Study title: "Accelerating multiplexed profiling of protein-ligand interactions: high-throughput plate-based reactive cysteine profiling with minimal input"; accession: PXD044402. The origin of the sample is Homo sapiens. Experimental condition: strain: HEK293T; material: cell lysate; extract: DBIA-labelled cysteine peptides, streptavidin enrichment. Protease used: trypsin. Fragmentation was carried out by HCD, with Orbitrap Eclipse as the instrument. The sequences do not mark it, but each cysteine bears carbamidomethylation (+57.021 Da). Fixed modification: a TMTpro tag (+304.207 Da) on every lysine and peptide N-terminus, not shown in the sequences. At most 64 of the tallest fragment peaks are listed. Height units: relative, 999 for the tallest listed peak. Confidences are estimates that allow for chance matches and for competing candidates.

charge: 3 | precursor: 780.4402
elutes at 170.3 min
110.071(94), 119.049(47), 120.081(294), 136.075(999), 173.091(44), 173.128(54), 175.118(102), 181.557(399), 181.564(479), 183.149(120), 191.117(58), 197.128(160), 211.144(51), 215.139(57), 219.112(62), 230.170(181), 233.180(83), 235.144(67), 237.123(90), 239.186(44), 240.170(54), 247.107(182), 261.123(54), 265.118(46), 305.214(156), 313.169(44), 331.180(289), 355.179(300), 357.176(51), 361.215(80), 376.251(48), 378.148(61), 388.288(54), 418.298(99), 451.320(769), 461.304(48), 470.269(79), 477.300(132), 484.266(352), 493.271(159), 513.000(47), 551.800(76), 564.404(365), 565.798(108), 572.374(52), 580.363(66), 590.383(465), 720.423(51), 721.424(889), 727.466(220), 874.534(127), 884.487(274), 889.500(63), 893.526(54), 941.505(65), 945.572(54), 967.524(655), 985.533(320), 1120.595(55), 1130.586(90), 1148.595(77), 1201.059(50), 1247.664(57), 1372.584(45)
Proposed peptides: {"ATLMYTYVFAFYLK": "firm, 99%"}
Formula: C103[13C]14H173N17[15N]4O26S | Calculated mass: 2338.2932 Da | Bond coverage: 13 of 13 | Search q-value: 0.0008 | Protein's organism: Homo sapiens | Order not fixed by the main ion series: none
Peak assignments: 120.081 -> immonium F, 136.075 -> immonium Y, 191.117 -> internal FA-CO, 197.128 -> internal TL-H2O, 215.139 -> internal TL, 219.112 -> internal FA, 237.123 -> internal YT-CO, 247.107 -> internal YT-H2O, 265.118 -> internal YT, 305.214 -> intact tag, 376.251 -> b1, 451.320 -> y1, 477.300 -> b2, 564.404 -> y2, 572.374 -> b3-H2O, 590.383 -> b3, 721.424 -> b4, 727.466 -> y3, 874.534 -> y4, 884.487 -> b5, 945.572 -> y5, 967.524 -> b6-H2O, 985.533 -> b6, 1120.595 -> a7, 1130.586 -> b7-H2O, 1148.595 -> b7, 1247.664 -> b8